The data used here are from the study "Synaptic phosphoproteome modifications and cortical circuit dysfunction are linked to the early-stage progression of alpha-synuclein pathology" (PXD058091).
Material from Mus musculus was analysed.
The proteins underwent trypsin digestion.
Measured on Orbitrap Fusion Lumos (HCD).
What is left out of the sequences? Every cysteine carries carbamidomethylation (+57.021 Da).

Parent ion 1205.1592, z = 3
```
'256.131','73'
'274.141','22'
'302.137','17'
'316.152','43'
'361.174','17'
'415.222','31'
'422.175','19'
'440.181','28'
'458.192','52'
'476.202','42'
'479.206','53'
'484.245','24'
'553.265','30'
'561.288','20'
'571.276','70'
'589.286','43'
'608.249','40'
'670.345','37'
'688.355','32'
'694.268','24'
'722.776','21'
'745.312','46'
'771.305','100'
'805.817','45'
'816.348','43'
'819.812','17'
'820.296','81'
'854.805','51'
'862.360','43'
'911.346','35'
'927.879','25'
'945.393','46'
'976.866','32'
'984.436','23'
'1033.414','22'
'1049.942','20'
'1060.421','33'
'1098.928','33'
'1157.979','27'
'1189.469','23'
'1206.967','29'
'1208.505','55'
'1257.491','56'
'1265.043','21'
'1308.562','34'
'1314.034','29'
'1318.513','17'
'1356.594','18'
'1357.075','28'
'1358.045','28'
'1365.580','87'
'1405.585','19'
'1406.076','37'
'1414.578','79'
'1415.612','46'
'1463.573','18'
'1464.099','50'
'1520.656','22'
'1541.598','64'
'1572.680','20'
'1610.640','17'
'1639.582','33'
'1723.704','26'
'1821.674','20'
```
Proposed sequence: SSVSDLVNSLTSEMLMLS[Phospho]PGS[Phospho]EEDEAHEGCSR
Match probability: 99%
Close rivals: none in contention
Elemental formula: C138H227N39O64P2S3
Calculated mass: 3612.4344 Da
Bond coverage: 14 of 31
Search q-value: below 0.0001
Source protein: Synaptotagmin-7 (Syt7, Q9R0N7)
Species: Mus musculus
Order not fixed by the main ion series: S1-V3, N8-S18, P19-S21, G29-R32
Labelled peaks:
```
'256.131','73' = b3-H2O
'274.141','22' = b3
'302.137','17' = int VSD
'316.152','43' = int SDL
'361.174','17' = b4
'415.222','31' = int VSDL
'422.175','19' = ?
'440.181','28' = ?
'458.192','52' = b5-H2O
'476.202','42' = b5
'479.206','53' = y4
'484.245','24' = ?
'553.265','30' = ?
'561.288','20' = a6
'571.276','70' = b6-H2O
'589.286','43' = b6
'608.249','40' = y5
'670.345','37' = b7-H2O
'688.355','32' = b7
'694.268','24' = y12-H3PO4(2+)
'722.776','21' = y13-H3PO4(2+)
'745.312','46' = y6
'771.305','100' = y14-H3PO4(2+)
'805.817','45' = ?
'816.348','43' = y7
'819.812','17' = ?
'820.296','81' = y14(2+)
'854.805','51' = y15-H3PO4(2+)
'862.360','43' = ?
'911.346','35' = y16-H3PO4(2+)
'927.879','25' = ?
'945.393','46' = y8
'976.866','32' = y17-H3PO4(2+)
'984.436','23' = ?
'1033.414','22' = y18-H3PO4(2+)
'1049.942','20' = ?
'1060.421','33' = y9
'1098.928','33' = y19-H3PO4(2+)
'1157.979','27' = ?
'1189.469','23' = y10
'1206.967','29' = y21-H3PO4(2+)
'1208.505','55' = ?
'1257.491','56' = y22-H3PO4(2+)
'1265.043','21' = ?
'1308.562','34' = ?
'1314.034','29' = y23-H3PO4(2+)
'1318.513','17' = y11
'1356.594','18' = ?
'1357.075','28' = ?
'1358.045','28' = ?
'1365.580','87' = ?
'1405.585','19' = ?
'1406.076','37' = ?
'1414.578','79' = y25-H3PO4(2+)
'1415.612','46' = ?
'1463.573','18' = y25(2+)
'1464.099','50' = y26-H3PO4(2+)
'1520.656','22' = y27-H3PO4(2+)
'1541.598','64' = y14-H3PO4
'1572.680','20' = ?
'1610.640','17' = ?
'1639.582','33' = y14
'1723.704','26' = ?
'1821.674','20' = y16-H3PO4
```